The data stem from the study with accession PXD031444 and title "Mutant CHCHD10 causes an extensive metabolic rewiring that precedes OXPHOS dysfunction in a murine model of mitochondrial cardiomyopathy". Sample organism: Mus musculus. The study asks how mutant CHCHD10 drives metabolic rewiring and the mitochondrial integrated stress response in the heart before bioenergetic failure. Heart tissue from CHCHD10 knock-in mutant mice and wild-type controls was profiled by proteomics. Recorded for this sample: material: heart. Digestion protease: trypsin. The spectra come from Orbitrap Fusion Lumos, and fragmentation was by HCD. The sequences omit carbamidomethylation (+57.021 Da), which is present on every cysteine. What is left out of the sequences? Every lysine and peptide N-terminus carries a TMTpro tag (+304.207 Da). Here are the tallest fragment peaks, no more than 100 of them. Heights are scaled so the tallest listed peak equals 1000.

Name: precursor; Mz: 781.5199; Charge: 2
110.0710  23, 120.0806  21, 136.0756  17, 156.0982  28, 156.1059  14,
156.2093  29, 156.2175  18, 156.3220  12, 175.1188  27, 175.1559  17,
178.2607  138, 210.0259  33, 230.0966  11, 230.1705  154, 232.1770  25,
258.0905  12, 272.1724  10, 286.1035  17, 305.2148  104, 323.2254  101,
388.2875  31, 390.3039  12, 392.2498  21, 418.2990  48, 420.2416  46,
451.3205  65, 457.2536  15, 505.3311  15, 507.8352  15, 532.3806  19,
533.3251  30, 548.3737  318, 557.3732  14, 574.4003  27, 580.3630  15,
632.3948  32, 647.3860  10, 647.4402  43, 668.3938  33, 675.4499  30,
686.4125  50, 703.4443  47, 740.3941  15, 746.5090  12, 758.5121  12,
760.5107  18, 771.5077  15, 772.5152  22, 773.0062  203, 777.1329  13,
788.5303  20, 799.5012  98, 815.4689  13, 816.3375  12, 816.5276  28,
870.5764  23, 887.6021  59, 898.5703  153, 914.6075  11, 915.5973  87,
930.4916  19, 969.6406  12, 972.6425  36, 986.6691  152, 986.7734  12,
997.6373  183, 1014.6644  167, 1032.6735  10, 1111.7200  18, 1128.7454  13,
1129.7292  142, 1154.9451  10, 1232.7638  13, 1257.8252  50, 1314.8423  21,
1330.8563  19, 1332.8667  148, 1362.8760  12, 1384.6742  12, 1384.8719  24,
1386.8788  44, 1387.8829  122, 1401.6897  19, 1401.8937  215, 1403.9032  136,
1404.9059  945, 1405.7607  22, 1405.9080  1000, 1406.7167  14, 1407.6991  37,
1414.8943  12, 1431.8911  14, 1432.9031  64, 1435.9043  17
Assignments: {"548.3737": "y2", "773.0062": "p-NH3(2+)", "997.6373": "b6-NH3", "1014.6644": "b6", "898.5703": "b5-NH3", "986.6691": "a6", "305.2148": "whole tag", "799.5012": "b4-NH3", "915.5973": "b5", "451.3205": "y1", "887.6021": "a5", "686.4125": "b3-NH3", "418.2990": "b1", "703.4443": "b3", "647.4402": "y3", "675.4499": "a3", "816.5276": "b4", "574.4003": "b2", "772.5152": "p-H2O(2+)", "788.5303": "a4", "1111.7200": "b7", "507.8352": "b6(2+)", "557.3732": "b2-NH3", "746.5090": "y4", "390.3039": "a1"}
Candidate: LRELVVPK, probability 0.99
Calculated monoisotopic mass: 1561.0212 Da; Share of listed intensity explained: 31%; Source protein: Lon protease homolog, mitochondrial (Lonp1, Q8CGK3); Protein's organism: Mus musculus; Neutral mass: 1561.025 Da